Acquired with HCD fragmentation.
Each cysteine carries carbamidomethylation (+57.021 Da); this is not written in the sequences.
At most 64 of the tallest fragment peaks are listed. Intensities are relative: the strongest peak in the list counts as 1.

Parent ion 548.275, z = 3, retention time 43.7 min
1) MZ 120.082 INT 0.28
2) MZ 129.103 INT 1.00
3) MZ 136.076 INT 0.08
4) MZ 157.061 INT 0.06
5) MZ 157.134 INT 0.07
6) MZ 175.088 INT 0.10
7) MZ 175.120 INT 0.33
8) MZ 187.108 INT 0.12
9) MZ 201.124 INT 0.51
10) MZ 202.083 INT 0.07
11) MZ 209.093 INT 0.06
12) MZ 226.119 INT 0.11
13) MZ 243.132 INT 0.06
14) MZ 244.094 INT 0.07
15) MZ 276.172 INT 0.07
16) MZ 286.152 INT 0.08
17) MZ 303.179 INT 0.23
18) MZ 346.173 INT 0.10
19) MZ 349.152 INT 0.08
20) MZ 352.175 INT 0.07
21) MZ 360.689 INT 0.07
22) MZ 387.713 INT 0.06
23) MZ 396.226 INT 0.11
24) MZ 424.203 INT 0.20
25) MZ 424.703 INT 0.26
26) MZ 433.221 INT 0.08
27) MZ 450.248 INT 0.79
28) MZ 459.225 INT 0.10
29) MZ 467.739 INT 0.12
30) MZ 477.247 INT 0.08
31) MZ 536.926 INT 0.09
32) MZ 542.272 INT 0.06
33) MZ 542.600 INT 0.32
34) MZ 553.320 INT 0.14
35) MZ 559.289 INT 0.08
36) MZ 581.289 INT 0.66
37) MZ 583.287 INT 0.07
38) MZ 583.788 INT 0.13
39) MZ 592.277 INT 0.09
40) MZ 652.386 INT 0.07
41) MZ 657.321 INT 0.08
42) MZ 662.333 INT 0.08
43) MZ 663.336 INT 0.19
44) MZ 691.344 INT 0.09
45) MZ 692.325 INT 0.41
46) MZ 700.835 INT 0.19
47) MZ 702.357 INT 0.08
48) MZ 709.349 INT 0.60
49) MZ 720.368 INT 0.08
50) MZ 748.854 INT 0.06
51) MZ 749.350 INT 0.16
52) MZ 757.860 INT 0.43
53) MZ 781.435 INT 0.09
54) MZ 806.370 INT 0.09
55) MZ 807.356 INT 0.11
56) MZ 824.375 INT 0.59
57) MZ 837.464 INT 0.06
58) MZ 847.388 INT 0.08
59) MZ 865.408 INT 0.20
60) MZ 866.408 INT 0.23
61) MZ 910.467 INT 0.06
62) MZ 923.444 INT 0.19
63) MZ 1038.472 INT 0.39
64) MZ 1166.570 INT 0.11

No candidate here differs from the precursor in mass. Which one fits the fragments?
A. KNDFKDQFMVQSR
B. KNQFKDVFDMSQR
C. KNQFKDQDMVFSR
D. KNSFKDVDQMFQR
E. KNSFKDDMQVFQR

Option D, KNSFKDVDQMFQR. Count the b and y ions that match: 4 for A, 4 for B, 4 for C, 17 for D and 13 for E.

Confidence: very strong, 99%
Fragment matches: Imm-F at 120.082 | y1 at 175.120 | internal-NS at 202.083 | b2-17 at 226.119 | internal-DQ at 244.094 | internal-FK at 276.172 | y2-17 at 286.152 | y2 at 303.179 | internal-NSF at 349.152 | b6-17(2+) at 352.175 | b6(2+) at 360.689 | y3-17 at 433.221 | y3 at 450.248 | b8-17(2+) at 459.225 | b8(2+) at 467.739 | b4 at 477.247 | p-18(3+) at 542.272 | p-17(3+) at 542.600 | y4 at 581.289 | y9(2+) at 583.788 | y10(2+) at 657.321 | y5-17 at 692.325 | y11(2+) at 700.835 | b6-18 at 702.357 | y5 at 709.349 | b6 at 720.368 | y12-18(2+) at 748.854 | y12-17(2+) at 749.350 | y12(2+) at 757.860 | y6-18 at 806.370 | y6-17 at 807.356 | y6 at 824.375 | y7 at 923.444 | y8 at 1038.472 | y9 at 1166.570